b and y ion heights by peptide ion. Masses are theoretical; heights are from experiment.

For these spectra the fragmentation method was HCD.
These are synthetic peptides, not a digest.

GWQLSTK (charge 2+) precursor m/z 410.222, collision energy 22
576.335,100 [y5]
244.108,56 [b2]
448.277,30 [y4]
335.193,14 [y3]
372.167,10 [b3]
381.711,6 [y6(2+)]
248.160,4 [y2]
147.113,3 [y1]
288.671,2 [y5(2+)]
485.251,2 [b4]
572.283,1 [b5]

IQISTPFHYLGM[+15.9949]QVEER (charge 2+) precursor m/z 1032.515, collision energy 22
1521.715,100 [y12]
911.943,68 [y15(2+)]
977.472,47 [y8]
855.401,47 [y14(2+)]
1277.594,45 [y10]
242.150,43 [b2]
1140.535,41 [y9]
355.234,41 [b3]
864.388,39 [y7]
304.162,37 [y2]
175.119,34 [y1]
1200.641,31 [b10]
639.301,30 [y10(2+)]

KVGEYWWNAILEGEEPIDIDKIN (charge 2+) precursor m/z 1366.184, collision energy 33
374.240,100 [y3]
489.267,86 [y4]
927.515,71 [y8]
763.377,58 [b6]
577.298,49 [b5]
602.351,48 [y5]
949.457,45 [b7]
717.378,43 [y6]
1247.621,35 [b10]
414.235,33 [b4]
1134.537,29 [b9]
1243.616,26 [b21(2+)]
1242.621,22 [y11]
1063.500,20 [b8]
246.145,18 [y2]
1360.705,13 [b11]
1056.557,12 [y9]
951.457,12 [b16(2+)]
745.377,10 [b12(2+)]
228.171,9 [b2]
1065.513,8 [b18(2+)]
285.192,8 [b3]
1371.664,5 [y12]
838.409,4 [b14(2+)]
133.061,4 [y1]
830.462,3 [y7]
1185.600,3 [y10]
902.931,2 [b15(2+)]
1484.748,2 [y13]

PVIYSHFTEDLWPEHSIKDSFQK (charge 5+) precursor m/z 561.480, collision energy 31
658.336,100 [y11(2+)]
595.280,67 [b10(2+)]
545.288,26 [y9(2+)]
439.226,22 [y11(3+)]
197.128,21 [b2]
1189.552,14 [b10]
952.510,9 [y8]
147.113,9 [y1]
509.272,8 [y4]
609.809,8 [y10(2+)]
751.375,8 [y12(2+)]
752.394,7 [y6]
624.299,6 [y5]
310.213,5 [b3]
697.367,4 [b6]
651.822,4 [b11(2+)]
537.766,4 [b9(2+)]
865.478,3 [y7]
1191.574,3 [b20(2+)]
1089.569,3 [y9]
1302.636,3 [b11]
476.759,3 [y8(2+)]
501.253,3 [y12(3+)]
275.171,2 [y2]
349.187,2 [b6(2+)]
422.721,2 [b7(2+)]
363.861,2 [y9(3+)]
1090.544,2 [b18(2+)]
376.701,1 [y6(2+)]
945.483,1 [b8]
844.435,1 [b7]
560.308,1 [b5]
422.240,1 [y3]

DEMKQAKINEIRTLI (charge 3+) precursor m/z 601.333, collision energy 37
858.504,100 [y7]
245.077,67 [b2]
615.419,48 [y5]
971.588,41 [y8]
744.461,35 [y6]
713.941,28 [y12(2+)]
132.102,23 [y1]
703.308,20 [b6]
502.335,18 [y4]
779.461,16 [y13(2+)]
649.893,14 [y11(2+)]
632.271,11 [b5]
1170.720,10 [y10]
245.186,10 [y2]
1099.683,10 [y9]
550.345,8 [y9(2+)]
472.747,7 [b8(2+)]
585.864,7 [y10(2+)]
376.117,6 [b3]
831.403,6 [b7]
504.212,6 [b4]
1298.779,3 [y11]

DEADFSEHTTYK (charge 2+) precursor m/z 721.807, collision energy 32
245.077,100 [b2]
865.405,45 [y7]
1012.473,32 [y8]
1127.500,30 [y9]
1198.537,26 [y10]
649.330,24 [y5]
599.772,20 [y10(2+)]
316.114,18 [b3]
431.141,17 [b4]
512.271,17 [y4]
147.113,15 [y1]
506.740,14 [y8(2+)]
411.224,12 [y3]
778.373,12 [y6]
310.176,12 [y2]
564.254,9 [y9(2+)]
433.206,4 [y7(2+)]
931.343,4 [b8]
578.209,3 [b5]
1032.391,3 [b9]
664.294,2 [y11(2+)]
1133.438,2 [b10]

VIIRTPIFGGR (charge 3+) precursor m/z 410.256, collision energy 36
436.230,100 [y4]
508.804,97 [y9(2+)]
646.367,55 [y6]
289.162,41 [y3]
565.346,40 [y10(2+)]
175.119,30 [y1]
747.415,27 [y7]
583.393,25 [b5]
213.160,16 [b2]
482.345,14 [b4]
452.262,13 [y8(2+)]
549.314,12 [y5]
232.140,5 [y2]
323.687,5 [y6(2+)]
793.529,5 [b7]
292.200,4 [b5(2+)]
241.676,1 [b4(2+)]
340.726,1 [b6(2+)]